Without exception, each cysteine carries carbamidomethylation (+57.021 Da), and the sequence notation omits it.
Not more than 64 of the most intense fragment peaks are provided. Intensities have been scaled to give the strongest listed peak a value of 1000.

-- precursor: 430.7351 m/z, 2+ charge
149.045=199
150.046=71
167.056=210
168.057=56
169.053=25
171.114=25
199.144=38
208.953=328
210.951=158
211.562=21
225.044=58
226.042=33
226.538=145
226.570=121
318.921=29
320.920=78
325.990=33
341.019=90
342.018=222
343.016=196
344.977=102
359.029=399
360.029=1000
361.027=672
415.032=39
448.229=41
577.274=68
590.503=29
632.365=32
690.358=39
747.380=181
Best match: IGIEWSR [fairly high, 90%]
Formula: C39H61N11O11 | Precursor mass error: +0.5 ppm | Backbone bonds with an ion: 4 of 6 | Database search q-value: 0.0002 | From protein: Beta-glucosidase/6-phospho-beta-glucosidase/beta-galactosidase (SAMN02745226_00405, A0A1M7S144) | Protein positions: 81-87 | Taxon: Fervidobacterium gondwanense | Measured neutral mass: 859.456 Da | Order not shown by the fragments: W5-R7
Matched peaks: 171.114 b2, 448.229 y3, 577.274 y4, 690.358 y5, 747.380 y6

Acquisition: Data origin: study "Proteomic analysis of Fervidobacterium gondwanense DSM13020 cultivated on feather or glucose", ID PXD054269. The material is from Fervidobacterium gondwanense DSM 13020. The peptides come from proteins digested with trypsin. Run on Orbitrap Exploris 480.